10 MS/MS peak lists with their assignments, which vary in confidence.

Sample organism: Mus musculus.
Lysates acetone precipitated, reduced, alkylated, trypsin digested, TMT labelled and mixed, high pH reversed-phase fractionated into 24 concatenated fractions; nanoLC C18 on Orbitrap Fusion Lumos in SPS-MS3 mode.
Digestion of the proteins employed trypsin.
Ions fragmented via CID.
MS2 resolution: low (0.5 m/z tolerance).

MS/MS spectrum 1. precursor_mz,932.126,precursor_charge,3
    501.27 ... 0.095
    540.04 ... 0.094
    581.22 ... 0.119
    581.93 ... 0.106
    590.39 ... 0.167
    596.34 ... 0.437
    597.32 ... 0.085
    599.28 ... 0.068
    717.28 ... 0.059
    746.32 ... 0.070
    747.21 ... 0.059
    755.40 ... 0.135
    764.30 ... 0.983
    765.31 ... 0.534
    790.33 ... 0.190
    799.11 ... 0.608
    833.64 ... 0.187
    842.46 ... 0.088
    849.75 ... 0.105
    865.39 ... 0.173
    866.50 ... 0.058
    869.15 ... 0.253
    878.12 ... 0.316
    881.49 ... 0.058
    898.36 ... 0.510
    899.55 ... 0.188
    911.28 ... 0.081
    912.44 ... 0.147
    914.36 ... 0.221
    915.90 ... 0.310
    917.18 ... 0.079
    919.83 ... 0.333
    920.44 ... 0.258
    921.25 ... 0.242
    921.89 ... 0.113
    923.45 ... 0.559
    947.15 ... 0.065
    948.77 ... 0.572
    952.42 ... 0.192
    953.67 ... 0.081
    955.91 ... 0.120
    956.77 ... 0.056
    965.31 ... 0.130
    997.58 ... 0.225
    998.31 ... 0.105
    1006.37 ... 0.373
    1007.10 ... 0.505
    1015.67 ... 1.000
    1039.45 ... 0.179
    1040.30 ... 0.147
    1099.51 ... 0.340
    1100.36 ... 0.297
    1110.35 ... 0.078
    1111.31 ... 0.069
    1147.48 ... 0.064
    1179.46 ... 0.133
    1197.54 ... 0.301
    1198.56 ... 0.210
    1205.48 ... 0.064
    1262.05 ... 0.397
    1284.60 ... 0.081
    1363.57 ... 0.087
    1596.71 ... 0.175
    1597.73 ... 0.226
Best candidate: [TMT6plex]-NHDSSQPTTPSQSSASSTPAPNLPR at M+1
Reliability: 0.90
Alternative assignments: [TMT6plex]-NHDSSQPTTPSQSSASSTPAPN[Deamidated]LPR, probability 0.05
A deamidated peptide is hard to tell from a heavier isotope of the unmodified one.
Assigned peaks (best match): b18²⁺ = 1015.67 | y7 = 764.30 | y16²⁺ or b13²⁺ = 799.11 | y19²⁺ = 948.77 | y7 13C = 765.31 | b6 = 898.36 | y5 = 596.34 | b23²⁺ = 1262.05 | b18-H2O²⁺ = 1006.37 | y22²⁺ or b20²⁺ = 1099.51 | b15²⁺ = 878.12 | y12 or b9 = 1197.54 | y9 = 952.42 | b6 13C = 899.55 | y10 = 1039.45 | y16 or b13 = 1596.71 | y8 = 865.39 | y12-H2O²⁺ or b9-H2O²⁺ = 590.39 | y10 13C = 1040.30 | b16-H2O²⁺ = 912.44 | b12²⁺ = 755.40 | b9-H2O = 1179.46 | b17²⁺ = 965.31 | b17-H2O²⁺ = 955.91 | b16²⁺ = 921.89 | y17²⁺ = 849.75 | b14²⁺ = 842.46 | b11-H2O = 1363.57 | y5 13C = 597.32 | y13 = 1284.60 | b22²⁺ = 1205.48 | y8 13C = 866.50 | b6-NH3 = 881.49

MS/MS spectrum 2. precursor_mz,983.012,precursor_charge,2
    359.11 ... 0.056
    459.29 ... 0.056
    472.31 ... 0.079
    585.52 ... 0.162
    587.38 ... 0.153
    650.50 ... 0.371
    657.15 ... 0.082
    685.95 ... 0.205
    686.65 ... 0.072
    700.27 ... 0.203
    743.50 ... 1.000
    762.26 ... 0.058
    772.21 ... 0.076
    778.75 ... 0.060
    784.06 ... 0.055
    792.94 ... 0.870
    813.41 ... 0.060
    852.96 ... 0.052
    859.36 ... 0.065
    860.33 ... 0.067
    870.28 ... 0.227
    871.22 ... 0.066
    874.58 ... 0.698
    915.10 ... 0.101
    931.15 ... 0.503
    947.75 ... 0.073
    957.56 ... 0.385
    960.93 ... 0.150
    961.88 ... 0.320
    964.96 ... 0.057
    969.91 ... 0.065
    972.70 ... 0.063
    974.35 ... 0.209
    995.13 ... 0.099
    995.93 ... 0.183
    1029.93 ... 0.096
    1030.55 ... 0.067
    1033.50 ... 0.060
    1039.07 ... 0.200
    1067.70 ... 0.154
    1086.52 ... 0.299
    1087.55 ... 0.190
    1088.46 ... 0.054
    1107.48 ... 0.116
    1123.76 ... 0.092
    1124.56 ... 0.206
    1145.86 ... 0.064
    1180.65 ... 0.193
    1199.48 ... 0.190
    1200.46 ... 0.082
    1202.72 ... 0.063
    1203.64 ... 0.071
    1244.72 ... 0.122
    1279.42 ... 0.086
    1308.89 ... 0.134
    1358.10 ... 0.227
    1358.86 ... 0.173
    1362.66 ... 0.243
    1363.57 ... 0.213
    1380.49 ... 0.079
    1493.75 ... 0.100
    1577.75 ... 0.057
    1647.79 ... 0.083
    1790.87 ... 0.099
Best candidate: [TMT6plex]-EILTTAC[Carbamidomethyl]LAAQC[Carbamidomethyl]IDR at M+1
Reliability: 0.15
Alternative assignments: [TMT6plex]-EILTTAC[Carbamidomethyl]LAAQ[Deamidated]C[Carbamidomethyl]IDR, probability 0.10
A deamidated peptide is hard to tell from a heavier isotope of the unmodified one.
Assigned peaks (best match): y12-NH3 = 1362.66 | y12-NH3 13C = 1363.57 | prec-NH3²⁺ = 974.35 | b3 = 585.52 | b2 = 472.31 | b4 = 686.65 | b9 = 1202.72 | y6 = 762.26 | b1 = 359.11

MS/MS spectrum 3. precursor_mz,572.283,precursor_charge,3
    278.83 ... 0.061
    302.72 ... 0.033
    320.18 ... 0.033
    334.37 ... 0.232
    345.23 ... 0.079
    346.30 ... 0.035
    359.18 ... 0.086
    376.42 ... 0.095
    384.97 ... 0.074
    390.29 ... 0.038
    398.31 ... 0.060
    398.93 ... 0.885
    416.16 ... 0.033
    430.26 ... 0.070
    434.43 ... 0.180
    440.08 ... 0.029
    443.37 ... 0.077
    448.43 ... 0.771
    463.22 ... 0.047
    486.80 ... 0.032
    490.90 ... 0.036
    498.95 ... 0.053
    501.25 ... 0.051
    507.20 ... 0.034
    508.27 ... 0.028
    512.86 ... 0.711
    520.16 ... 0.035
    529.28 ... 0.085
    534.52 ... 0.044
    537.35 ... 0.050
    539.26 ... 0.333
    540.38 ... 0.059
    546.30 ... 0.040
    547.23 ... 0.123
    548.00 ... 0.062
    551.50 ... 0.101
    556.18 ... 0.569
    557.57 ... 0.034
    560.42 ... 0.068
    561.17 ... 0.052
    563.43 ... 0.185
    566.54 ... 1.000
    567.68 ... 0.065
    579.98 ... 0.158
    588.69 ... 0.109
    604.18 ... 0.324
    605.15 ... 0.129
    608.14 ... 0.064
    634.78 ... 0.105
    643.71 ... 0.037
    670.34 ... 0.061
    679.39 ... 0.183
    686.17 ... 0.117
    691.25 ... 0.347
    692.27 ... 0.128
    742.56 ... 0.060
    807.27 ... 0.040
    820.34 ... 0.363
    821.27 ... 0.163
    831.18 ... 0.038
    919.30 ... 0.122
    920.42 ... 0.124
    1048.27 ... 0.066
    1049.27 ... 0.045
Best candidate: [TMT6plex]-N[Deamidated]GHQEVESPFQGR
Reliability: 0.98
Assigned peaks: prec-H2O³⁺ = 566.54 | b5²⁺ = 398.93 | b6²⁺ = 448.43 | b7²⁺ = 512.86 | b8²⁺ = 556.18 | y7 = 820.34 | y6 = 691.25 | b3 = 539.26 | y5 = 604.18 | b4²⁺ = 334.37 | y7 13C = 821.27 | y10-H2O²⁺ = 579.98 | y5 13C = 605.15 | y6 13C = 692.27 | b8-H2O²⁺ = 547.23 | y8 = 919.30 | y12²⁺ = 686.17 | y10²⁺ = 588.69 | b1 = 345.23 | y9 = 1048.27 | b3 13C = 540.38 | y9 13C = 1049.27 | y4 = 507.20

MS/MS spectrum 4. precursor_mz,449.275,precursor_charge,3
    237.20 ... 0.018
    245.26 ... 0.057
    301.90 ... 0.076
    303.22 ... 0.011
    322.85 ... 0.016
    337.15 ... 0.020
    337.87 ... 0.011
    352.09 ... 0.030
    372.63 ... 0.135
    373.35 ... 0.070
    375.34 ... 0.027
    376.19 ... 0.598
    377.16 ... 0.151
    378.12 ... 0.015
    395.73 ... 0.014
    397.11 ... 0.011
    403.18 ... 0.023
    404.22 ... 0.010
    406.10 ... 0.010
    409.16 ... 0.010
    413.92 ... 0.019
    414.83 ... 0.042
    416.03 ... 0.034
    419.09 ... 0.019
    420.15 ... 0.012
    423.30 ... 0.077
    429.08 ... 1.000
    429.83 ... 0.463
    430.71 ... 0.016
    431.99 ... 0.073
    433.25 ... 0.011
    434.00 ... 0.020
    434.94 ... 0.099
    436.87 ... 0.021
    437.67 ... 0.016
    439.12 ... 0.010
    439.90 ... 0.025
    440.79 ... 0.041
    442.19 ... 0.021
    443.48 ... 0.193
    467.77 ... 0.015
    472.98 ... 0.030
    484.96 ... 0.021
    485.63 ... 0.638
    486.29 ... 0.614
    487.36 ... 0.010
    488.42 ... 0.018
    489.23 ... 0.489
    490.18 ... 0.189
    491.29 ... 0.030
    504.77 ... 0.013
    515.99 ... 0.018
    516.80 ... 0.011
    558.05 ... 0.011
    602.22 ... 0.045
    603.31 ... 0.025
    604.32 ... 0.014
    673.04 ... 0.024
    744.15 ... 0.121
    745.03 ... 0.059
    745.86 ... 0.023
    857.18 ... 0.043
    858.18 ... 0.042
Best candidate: [TMT6plex]-EGQEAILK[TMT6plex]
Reliability: 0.60
Assigned peaks: b6²⁺ = 429.08 | b7²⁺ = 485.63 | y1 = 376.19 | y2 = 489.23 | prec-H2O³⁺ = 443.48 | y2 13C = 490.18 | y1 13C = 377.16 | b5²⁺ = 372.63 | b5 = 744.15 | b5 13C = 745.03 | y3 = 602.22 | b6 = 857.18 | b4 = 673.04

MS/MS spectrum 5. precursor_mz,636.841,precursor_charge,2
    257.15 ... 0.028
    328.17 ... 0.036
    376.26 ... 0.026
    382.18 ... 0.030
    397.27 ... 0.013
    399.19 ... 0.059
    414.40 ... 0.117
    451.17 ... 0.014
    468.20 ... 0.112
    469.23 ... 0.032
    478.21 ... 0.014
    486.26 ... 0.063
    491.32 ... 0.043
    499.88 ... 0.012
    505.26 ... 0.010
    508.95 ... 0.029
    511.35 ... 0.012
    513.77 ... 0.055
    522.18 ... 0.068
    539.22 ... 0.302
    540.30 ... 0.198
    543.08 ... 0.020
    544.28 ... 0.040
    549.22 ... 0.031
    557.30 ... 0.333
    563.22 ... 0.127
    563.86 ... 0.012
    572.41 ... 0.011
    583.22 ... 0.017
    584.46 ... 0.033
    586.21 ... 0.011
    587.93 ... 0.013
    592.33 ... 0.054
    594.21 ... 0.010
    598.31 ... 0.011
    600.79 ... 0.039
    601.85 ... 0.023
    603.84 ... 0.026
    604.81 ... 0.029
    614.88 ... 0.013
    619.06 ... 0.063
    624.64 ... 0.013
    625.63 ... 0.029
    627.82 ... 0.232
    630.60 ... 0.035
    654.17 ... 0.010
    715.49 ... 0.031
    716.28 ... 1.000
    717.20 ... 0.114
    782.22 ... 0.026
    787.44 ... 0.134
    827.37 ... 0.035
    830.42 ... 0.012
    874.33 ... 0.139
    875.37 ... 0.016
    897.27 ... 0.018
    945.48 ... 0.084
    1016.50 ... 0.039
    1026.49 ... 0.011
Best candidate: NAAAASAPGADK[TMT6plex]
Reliability: 0.99
Assigned peaks: y5 = 716.28 | b7 = 557.30 | b7-H2O = 539.22 | prec-H2O²⁺ = 627.82 | y7 = 874.33 | y6 = 787.44 | y5 13C = 717.20 | b6-H2O = 468.20 | y8 = 945.48 | b6 = 486.26 | b5 = 399.19 | y2 = 491.32 | y9 = 1016.50 | b4 = 328.17 | b5-NH3 = 382.18 | y9²⁺ = 508.95 | b3 = 257.15 | y1 = 376.26 | b10 = 782.22 | y7 13C = 875.37

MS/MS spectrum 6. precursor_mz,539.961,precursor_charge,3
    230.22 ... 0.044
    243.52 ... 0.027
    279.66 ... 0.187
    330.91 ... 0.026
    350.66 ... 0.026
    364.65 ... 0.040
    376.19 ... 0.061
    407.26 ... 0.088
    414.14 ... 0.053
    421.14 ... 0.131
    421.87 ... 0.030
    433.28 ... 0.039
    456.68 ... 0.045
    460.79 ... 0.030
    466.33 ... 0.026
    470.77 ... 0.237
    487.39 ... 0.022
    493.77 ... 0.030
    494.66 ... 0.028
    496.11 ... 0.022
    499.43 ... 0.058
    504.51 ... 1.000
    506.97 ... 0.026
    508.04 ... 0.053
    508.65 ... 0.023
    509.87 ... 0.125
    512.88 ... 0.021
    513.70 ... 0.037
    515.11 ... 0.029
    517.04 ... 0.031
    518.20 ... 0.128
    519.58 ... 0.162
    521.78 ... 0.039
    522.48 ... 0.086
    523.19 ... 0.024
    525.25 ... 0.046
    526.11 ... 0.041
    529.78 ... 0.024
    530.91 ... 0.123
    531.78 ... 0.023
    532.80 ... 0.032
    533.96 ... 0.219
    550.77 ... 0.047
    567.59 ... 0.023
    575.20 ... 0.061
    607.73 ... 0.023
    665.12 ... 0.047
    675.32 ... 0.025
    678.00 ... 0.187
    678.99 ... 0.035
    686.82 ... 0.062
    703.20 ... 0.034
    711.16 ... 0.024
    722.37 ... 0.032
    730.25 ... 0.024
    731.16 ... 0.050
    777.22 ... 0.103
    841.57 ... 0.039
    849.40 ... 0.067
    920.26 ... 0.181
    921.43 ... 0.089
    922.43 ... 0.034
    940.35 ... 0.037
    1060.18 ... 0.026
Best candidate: [TMT6plex]-RGN[Deamidated]GLLVC[Carbamidomethyl]GTNAR
Reliability: 0.98
Assigned peaks: b7²⁺ = 470.77 | prec-H2O³⁺ = 533.96 | b3²⁺ = 279.66 | y6 or b11-H2O²⁺ = 678.00 | b6²⁺ = 421.14 | y5 = 518.20 | y10²⁺ = 530.91 | y7 = 777.22 | b11²⁺ = 686.82 | b8²⁺ = 550.77 | b7 = 940.35 | b12²⁺ = 722.37

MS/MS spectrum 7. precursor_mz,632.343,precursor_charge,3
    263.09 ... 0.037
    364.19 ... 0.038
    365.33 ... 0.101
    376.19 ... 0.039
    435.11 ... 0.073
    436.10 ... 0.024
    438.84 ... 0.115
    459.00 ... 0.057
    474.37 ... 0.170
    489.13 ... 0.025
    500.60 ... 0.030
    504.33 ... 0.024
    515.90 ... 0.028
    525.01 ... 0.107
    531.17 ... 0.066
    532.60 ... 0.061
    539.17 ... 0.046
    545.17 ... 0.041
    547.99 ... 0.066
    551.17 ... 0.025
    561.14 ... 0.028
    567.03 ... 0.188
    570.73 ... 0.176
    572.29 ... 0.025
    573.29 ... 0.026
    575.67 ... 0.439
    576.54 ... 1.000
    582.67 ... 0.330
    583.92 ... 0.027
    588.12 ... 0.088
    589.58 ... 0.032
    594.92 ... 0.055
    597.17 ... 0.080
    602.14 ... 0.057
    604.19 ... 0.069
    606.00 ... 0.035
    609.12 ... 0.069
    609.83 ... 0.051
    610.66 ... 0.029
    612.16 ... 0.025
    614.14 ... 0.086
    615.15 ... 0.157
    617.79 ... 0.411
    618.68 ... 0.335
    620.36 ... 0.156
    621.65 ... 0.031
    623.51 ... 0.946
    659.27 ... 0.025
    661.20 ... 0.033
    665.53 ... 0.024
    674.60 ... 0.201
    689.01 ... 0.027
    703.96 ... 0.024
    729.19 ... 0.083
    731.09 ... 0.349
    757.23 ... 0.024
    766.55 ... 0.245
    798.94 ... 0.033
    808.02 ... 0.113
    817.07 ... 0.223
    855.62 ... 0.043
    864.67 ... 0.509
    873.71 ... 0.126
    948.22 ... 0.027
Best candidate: [TMT6plex]-TQGNVFATDAILATLM
Reliability: 0.90
Assigned peaks: b15-H2O²⁺ = 864.67 | b10²⁺ = 617.79 | b12²⁺ = 731.09 | b9²⁺ = 582.67 | b13²⁺ = 766.55 | b14²⁺ = 817.07 | b11²⁺ = 674.60 | b7²⁺ = 474.37 | b15²⁺ = 873.71 | b6²⁺ = 438.84 | b14-H2O²⁺ = 808.02 | b8²⁺ = 525.01 | b5²⁺ = 365.33 | b5 = 729.19 | y4 = 435.11 | y3 = 364.19 | y2 = 263.09 | y4 13C = 436.10

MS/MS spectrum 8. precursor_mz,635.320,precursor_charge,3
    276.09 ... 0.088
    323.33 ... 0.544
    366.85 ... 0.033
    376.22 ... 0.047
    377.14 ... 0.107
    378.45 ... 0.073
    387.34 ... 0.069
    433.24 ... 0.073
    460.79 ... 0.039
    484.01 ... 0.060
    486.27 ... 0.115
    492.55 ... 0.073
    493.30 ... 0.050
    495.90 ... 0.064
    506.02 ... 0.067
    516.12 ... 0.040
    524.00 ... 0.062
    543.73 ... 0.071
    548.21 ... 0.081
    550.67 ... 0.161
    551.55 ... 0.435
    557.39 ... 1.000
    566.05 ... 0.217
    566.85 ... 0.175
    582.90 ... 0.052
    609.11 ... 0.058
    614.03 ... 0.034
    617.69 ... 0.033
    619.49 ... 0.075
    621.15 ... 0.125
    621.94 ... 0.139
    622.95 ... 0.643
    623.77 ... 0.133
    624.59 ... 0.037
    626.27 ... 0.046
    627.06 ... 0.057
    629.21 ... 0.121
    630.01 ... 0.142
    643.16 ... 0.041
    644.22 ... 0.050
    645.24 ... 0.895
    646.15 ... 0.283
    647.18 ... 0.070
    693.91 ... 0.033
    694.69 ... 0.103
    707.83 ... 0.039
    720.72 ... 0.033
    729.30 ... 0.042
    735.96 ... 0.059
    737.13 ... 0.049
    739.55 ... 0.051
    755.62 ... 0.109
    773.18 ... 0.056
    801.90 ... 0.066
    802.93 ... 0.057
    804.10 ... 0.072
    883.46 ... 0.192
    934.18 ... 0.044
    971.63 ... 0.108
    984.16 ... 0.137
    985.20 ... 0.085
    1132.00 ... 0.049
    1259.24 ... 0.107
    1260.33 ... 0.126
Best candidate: [TMT6plex]-SC[Carbamidomethyl]C[Carbamidomethyl]VFTFQPN[Deamidated]GK[TMT6plex]
Reliability: 0.98
Assigned peaks: b7-H2O²⁺ = 557.39 | y4 = 645.24 | y4²⁺ = 323.33 | y4 13C = 646.15 | b7²⁺ = 566.05 | b5 = 883.46 | b8²⁺ = 630.01 | b6 = 984.16 | b8-H2O²⁺ = 621.15 | prec-H2O³⁺ = 629.21 | b11-H2O²⁺ = 755.62 | b8 = 1259.24 | b6 13C = 985.20 | y3 = 548.21 | b6²⁺ = 492.55 | y2 = 433.24 | a3 = 609.11 | y5 = 773.18 | y1 = 376.22 | y6²⁺ = 460.79

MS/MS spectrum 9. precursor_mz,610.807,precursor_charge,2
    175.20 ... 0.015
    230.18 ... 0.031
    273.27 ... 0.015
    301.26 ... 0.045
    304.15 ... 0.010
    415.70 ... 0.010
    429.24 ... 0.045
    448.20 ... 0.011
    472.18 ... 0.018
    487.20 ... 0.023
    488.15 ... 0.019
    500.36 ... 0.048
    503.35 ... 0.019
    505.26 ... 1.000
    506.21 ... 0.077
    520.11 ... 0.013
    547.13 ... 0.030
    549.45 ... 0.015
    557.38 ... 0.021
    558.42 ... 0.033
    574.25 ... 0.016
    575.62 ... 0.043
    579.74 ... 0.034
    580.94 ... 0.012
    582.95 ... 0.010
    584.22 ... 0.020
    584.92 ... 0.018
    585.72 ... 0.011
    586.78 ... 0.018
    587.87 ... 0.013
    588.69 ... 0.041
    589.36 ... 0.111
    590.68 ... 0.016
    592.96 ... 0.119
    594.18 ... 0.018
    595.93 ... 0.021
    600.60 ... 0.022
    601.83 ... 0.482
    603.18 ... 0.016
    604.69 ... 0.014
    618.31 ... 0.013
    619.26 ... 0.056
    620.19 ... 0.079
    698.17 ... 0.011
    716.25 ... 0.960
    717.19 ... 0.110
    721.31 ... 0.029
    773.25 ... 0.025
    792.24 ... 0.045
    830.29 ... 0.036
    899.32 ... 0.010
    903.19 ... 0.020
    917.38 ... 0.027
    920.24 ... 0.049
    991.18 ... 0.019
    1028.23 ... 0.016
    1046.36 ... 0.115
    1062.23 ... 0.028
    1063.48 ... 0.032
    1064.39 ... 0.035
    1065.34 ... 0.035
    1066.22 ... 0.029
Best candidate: [TMT6plex]-AQATN[Deamidated]GGSER
Reliability: 0.99
Assigned peaks: y5 = 505.26 | b5 = 716.25 | prec-H2O²⁺ = 601.83 | b9 = 1046.36 | b5 13C = 717.19 | y6 = 620.19 | y5 13C = 506.21 | y9 = 920.24 | b3 = 500.36 | y8 = 792.24 | b2 = 429.24 | b1 = 301.26 | b7 = 830.29 | y7 = 721.31 | b8 = 917.38 | b6 = 773.25 | y5-H2O = 487.20

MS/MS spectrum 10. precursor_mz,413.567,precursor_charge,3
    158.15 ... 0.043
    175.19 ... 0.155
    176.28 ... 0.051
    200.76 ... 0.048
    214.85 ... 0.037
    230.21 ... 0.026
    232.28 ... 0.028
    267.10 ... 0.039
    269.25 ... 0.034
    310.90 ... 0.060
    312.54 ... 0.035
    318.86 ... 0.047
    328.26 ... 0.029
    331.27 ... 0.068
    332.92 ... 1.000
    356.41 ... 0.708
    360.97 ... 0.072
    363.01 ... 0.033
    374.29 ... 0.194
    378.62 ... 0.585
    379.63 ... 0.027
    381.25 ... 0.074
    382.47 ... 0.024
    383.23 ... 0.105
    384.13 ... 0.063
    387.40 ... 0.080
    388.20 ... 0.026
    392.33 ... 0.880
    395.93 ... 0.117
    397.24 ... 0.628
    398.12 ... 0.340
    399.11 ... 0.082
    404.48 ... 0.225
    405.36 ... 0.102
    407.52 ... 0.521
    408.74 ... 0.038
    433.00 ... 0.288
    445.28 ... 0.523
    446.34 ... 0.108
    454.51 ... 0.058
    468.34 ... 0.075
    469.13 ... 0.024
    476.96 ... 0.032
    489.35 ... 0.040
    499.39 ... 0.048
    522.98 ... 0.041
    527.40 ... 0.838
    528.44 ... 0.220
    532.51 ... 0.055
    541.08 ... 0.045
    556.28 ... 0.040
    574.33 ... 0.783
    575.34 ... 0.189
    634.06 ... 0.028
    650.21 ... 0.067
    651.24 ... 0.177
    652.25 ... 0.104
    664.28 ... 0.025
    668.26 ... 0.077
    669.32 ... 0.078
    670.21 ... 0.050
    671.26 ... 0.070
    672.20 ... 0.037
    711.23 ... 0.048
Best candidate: [TMT6plex]-TPVHEAAQR at M+1
Reliability: 0.99
Assigned peaks: b4²⁺ = 332.92 | b3 = 527.40 | y5 = 574.33 | y6²⁺ = 356.41 | b5²⁺ = 397.24 | y4 = 445.28 | prec-H2O³⁺ = 407.52 | b6²⁺ = 433.00 | b3 13C = 528.44 | y3 = 374.29 | y5 13C = 575.34 | y1 = 175.19 | y4 13C = 446.34 | b7²⁺ = 468.34 | b1 = 331.27 | a3 = 499.39 | y1-NH3 = 158.15